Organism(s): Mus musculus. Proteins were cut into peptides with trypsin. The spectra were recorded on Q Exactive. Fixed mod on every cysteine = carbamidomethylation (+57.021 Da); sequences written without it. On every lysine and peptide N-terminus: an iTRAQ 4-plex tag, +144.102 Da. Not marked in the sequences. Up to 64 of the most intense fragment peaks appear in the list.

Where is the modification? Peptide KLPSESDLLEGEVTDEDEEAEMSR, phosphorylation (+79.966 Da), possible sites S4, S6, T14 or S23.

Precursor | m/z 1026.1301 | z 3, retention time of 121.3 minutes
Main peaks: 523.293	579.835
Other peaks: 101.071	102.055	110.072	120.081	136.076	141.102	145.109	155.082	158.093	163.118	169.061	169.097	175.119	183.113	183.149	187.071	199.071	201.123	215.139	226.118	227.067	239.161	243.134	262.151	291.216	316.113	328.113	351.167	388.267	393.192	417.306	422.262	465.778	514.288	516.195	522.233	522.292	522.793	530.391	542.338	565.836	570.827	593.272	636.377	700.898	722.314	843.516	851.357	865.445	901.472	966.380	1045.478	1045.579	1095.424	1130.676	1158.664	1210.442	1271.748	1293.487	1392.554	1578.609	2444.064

Modification site T14, peptide KLPSESDLLEGEVT[+79.9663]DEDEEAEMSR. Evidence: b_7++ at 523.293, b_8++ at 579.835 and b_7 at 1045.579. Fits T14. Does not fit S6. y_3 at 393.192, y_5 at 593.272 and y_7 at 851.357: consistent with T14, not with S23. Take b_7++ at 523.293, b_8++ at 579.835 and b_7 at 1045.579: this evidence fits T14 and not S4.

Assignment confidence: firm
Matched peaks: 175.12 y_1 +R | 262.15 y_2 +S | 393.19 y_3 +M | 522.23 y_4 +E | 593.27 y_5 +A | 722.31 y_6 +E | 851.36 y_7 +E | 966.38 y_8 +D | 1095.42 y_9 +E | 417.31 b_1 +K | 530.39 b_2 +L | 843.52 b_5 +PSE | 422.26 b_5++ | 465.78 b_6++ +S | 1045.58 b_7 +D | 523.29 b_7++ | 1158.66 b_8 +L | 579.84 b_8++ | 1271.75 b_9 +L | 636.38 b_9++ | 700.90 b_10++ +E | 158.09 y_1-NH3 | 1293.49 y_11-H3PO4 | 1392.55 y_12-H3PO4 | 514.29 b_7-H2O++ | 570.83 b_8-H2O++ | 169.06 int. EG-H2O | 187.07 int. EG | 215.14 int. LE-CO | 243.13 int. LE | 316.11 int. EGE | 516.20 int. PSESD | 102.06 Imm-E | 145.11 cleaved tag